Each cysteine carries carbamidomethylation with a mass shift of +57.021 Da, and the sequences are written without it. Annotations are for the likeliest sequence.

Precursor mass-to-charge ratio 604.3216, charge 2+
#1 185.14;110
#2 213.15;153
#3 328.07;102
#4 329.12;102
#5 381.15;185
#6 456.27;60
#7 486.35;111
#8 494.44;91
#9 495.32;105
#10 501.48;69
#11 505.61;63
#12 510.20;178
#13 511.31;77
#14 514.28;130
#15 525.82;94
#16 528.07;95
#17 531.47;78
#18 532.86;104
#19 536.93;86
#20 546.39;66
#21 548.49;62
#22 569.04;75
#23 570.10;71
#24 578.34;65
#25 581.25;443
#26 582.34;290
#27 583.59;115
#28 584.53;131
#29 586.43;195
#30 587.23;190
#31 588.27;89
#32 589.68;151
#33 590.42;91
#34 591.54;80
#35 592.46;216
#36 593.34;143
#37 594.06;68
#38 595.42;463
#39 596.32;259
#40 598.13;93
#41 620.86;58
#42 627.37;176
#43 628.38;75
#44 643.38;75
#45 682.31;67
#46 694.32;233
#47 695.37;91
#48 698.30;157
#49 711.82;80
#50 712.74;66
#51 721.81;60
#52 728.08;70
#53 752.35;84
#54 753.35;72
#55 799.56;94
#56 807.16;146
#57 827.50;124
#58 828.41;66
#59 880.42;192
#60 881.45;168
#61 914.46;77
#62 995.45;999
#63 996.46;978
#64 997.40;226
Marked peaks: y3 +SFK = 381.15, y4 +E = 510.20, y5 +A = 581.25, y6 +L = 694.32, y7 +W = 880.42, y8 +D = 995.45, b2 +IV = 213.15, b3 +D = 328.07, b4 +W = 514.28, b5 +L = 627.37, b6 +A = 698.30, b7 +E = 827.50, b8 +S = 914.46, a2 = 185.14, precursor-H2O++ = 595.42, y4 M+1 = 511.31, b5 M+1 = 628.38, y6 M+1 = 695.37, b7 M+1 = 828.41
Best match: IVDWLAESFK [0.99]
Modifications: none | Molecular formula: C58H86N12O16 | Monoisotopic mass: 1206.6285 Da | Cleavages seen: 7 of 9 | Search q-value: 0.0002 | Protein match: Uncharacterized protein (KP509_02G023500, A0A8T2VC05) | Protein positions: 309-318 | Protein's organism: Ceratopteris richardii | Measured neutral mass: 1206.629 Da | Order taken from the database: I1-V2, F9-K10

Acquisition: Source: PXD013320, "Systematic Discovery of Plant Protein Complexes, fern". Sample source (organism): Ceratopteris richardii. Experimental condition: run type: fraction series; material: frond extract; extract: native extract, size exclusion chromatography. Enzymatic digestion was performed using trypsin. The peptides were measured on Orbitrap Fusion. Fragment masses are of low resolution, good to about 0.5 m/z.